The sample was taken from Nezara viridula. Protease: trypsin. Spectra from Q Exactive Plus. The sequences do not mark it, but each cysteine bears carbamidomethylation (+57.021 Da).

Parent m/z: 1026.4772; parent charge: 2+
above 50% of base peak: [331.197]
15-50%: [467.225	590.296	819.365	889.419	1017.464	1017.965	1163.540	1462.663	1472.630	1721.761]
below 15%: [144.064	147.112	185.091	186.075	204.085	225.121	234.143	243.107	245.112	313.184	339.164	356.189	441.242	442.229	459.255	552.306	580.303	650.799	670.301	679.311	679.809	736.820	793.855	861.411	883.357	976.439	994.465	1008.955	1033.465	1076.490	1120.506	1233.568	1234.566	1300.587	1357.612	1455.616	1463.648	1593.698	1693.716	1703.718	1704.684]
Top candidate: (-17.03)-QLNQIDGHSGSINDMQPSK
Estimated probability: 99%
Molecular formula: C84H134N26O32S
Calculated mass: 2050.9378 Da
Error: +1.0 ppm
Explained intensity: 86%
Backbone bonds with an ion: 16 of 18
Ions assigned: 147.112 = y1 | 185.091 = internal PS | 225.121 = b2 | 234.143 = y2 | 243.107 = internal NQ | 313.184 = y3-H2O | 331.197 = y3 | 339.164 = b3 | 356.189 = internal LNQ | 441.242 = y4-H2O | 442.229 = y4-NH3 | 459.255 = y4 | 467.225 = b4 | 580.303 = b5 | 590.296 = y5 | 650.799 = y12 2+ | 670.301 = y13-H2O 2+ | 679.311 = y13 2+ | 679.809 = y13 2+ isotope | 736.820 = y14 2+ | 819.365 = y7 | 889.419 = b8 | 976.439 = b9 | 1017.464 = p-H2O 2+ | 1017.965 = p-NH3 2+ | 1033.465 = b10 | 1076.490 = y10 | 1120.506 = b11 | 1163.540 = y11 | 1233.568 = b12 | 1234.566 = b12 isotope | 1300.587 = y12 | 1357.612 = y13 | 1455.616 = y14-NH3 | 1462.663 = b14 | 1472.630 = y14 | 1593.698 = b15 | 1703.718 = b16-H2O | 1721.761 = b16